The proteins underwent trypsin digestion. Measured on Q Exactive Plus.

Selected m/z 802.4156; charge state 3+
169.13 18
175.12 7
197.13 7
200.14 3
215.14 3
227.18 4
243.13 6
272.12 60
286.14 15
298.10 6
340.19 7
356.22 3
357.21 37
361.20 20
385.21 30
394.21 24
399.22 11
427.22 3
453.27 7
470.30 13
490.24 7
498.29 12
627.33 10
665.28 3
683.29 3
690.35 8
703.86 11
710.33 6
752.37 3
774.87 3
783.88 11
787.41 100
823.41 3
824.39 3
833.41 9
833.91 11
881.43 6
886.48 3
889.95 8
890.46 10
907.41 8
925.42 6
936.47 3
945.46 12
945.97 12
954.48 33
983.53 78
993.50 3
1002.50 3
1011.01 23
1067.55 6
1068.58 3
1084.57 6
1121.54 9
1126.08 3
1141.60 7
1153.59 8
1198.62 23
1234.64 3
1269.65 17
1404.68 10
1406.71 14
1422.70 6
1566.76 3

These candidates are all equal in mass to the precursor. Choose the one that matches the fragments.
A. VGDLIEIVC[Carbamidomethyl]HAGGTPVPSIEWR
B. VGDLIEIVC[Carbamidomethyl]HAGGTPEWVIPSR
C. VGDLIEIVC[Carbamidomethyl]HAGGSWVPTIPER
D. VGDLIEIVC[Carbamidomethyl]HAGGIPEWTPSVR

Select A (VGDLIEIVC[Carbamidomethyl]HAGGTPVPSIEWR).

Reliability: very strong
Assignments: 169.13: int(PV-CO), 175.12: y1, 197.13: int(PV), 215.14: int(IE-CO), 227.18: int(LI), 243.13: int(IE), 272.12: b3, 286.14: int(GDL), 298.10: int(C[Carbamidomethyl]H), 356.22: int(LIE), 357.21: a4, 361.20: y2, 385.21: b4, 394.21: y6++, 399.22: int(GDLI), 427.22: int(PSIE), 470.30: a5, 490.24: y3, 498.29: b5, 627.33: b6, 690.35: y5, 703.86: y13++, 774.87: y14-H2O++, 783.88: y14++, 787.41: y6, 824.39: y15-H2O++, 833.41: y15++, 833.91: y15++ M+1, 886.48: y7, 889.95: y16++, 890.46: y16++ M+1, 945.46: y17-H2O++, 945.97: y17-NH3++, 954.48: y17++, 983.53: y8, 1002.50: y18-NH3++, 1011.01: y18++, 1067.55: y19++, 1084.57: y9, 1141.60: y10, 1153.59: y21++, 1198.62: y11, 1269.65: y12, 1404.68: b14-H2O, 1406.71: y13, 1422.70: b14, 1566.76: y14